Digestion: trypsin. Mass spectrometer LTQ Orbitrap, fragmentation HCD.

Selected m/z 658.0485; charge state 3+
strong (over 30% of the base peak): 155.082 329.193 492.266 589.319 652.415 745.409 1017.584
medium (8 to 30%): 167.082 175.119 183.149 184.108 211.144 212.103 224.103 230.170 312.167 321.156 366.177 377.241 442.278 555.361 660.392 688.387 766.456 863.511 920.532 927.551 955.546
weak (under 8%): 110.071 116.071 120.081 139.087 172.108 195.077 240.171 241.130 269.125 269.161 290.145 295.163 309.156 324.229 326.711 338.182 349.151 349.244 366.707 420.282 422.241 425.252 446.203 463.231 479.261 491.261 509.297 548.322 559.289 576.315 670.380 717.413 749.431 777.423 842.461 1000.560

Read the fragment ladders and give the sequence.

A precursor at m/z 658.0485 with charge 3+ means a neutral mass of 1971.124 Da.

Reading the y ions from the C-terminus, with water plus a proton (19.018) as the start:
y1 175.119: +156.101 = R
y3 329.193: +154.074 = maybe G + P; order not shown
y4 442.278: +113.085 = L/I
y5 555.361: +113.083 = L/I
y6 652.415: +97.054 = P
y7 766.456: +114.041 = N
y8 863.511: +97.055 = P
y9 920.532: +57.021 = G
y10 1017.584: +97.052 = P
From the final y ion to the full peptide (MH+): 954.55 = a gap (residues unknown)

Series: b; read from: N-terminus; start: a proton (1.007):
b1 377.241: +376.234 = F with the terminal +229.16
b2 492.266: +115.025 = D
b3 589.319: +97.053 = P
b4 688.387: +99.068 = V
b5 745.409: +57.022 = G
b6 842.461: +97.052 = P
b7 955.546: +113.085 = L/I

These singly charged ions give only part of the sequence: (+229.16)-FDPVGPLPGPNPLL[154.074]R. Any L could be I.

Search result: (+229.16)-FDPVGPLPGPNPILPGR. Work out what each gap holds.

- PG: calculated 154.074, observed 154.074
Total: 1971.114 Da calculated, 1971.124 Da from the precursor.

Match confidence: secure, 99%
Marked peaks: 120.081 is imm F; 155.082 is GP internal; 175.119 is y1+; 183.149 is PL-CO internal; 184.108 is PN-CO internal; 211.144 is PL internal; 212.103 is PN internal; 230.170 is whole tag; 269.125 is GPN internal; 309.156 is PNP internal; 312.167 is y3-NH3+; 324.229 is PIL internal; 326.711 is y6++; 329.193 is y3+; 349.244 is a1+; 366.177 is PGPN internal; 377.241 is b1+; 422.241 is PNPI internal; 425.252 is y4-NH3+; 442.278 is y4+; 463.231 is PGPNP internal; 492.266 is b2+; 509.297 is y10++; 555.361 is y5+; 576.315 is PLPGPN internal; 589.319 is b3+; 652.415 is y6+; 660.392 is a4+; 670.380 is b4-H2O+; 688.387 is b4+; 717.413 is a5+; 745.409 is b5+; 749.431 is y7-NH3+; 766.456 is y7+; 842.461 is b6+; 863.511 is y8+; 920.532 is y9+; 927.551 is a7+; 955.546 is b7+; 1000.560 is y10-NH3+; 1017.584 is y10+